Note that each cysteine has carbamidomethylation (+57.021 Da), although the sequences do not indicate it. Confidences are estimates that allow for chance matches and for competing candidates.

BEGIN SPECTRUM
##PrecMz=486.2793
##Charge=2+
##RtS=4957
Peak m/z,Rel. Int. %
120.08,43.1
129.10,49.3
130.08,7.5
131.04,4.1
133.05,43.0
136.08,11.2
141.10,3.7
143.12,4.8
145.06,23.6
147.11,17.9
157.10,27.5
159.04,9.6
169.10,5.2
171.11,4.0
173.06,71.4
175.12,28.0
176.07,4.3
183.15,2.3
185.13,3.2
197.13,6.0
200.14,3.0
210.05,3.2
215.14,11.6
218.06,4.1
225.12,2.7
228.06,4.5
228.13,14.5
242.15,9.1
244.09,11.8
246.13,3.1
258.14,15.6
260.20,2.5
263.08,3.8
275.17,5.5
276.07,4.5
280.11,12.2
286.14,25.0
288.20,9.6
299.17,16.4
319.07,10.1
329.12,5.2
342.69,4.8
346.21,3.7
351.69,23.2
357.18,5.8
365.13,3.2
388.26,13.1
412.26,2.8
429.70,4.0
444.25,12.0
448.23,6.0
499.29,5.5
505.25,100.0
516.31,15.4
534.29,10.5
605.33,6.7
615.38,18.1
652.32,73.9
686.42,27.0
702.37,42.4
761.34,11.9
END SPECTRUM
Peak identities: 147.11 (y1 +K) | 275.17 (y2 +Q) | 388.26 (y3 +I) | 516.31 (y4 +Q) | 615.38 (y5 +V) | 686.42 (y6 +A) | 173.06 (b1 +[Carbamyl]-E) | 286.14 (b2 +L) | 357.18 (b3 +A) | 129.10 (y1-H2O) | 499.29 (y4-NH3) | 145.06 (a1) | 258.14 (a2) | 299.17 (internal-AVQ) | 412.26 (internal-LAVQ)
Possible peptides: {"[Carbamyl]-ELAVQIQK": "90%"}
Chemical formula: C42H74N12O14
Theoretical neutral mass: 970.5447 Da
Mass error: -0.7 ppm
Protein match: Eukaryotic initiation factor 4A-III (EIF4A3, P38919)
Location: 117-124
Species: Homo sapiens
Stretches of unproven order: none

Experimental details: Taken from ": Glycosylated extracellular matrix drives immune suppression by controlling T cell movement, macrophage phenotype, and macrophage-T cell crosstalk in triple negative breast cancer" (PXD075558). Sample organism: Homo sapiens. The proteins had been digested by trypsin. Spectrometer: Q Exactive.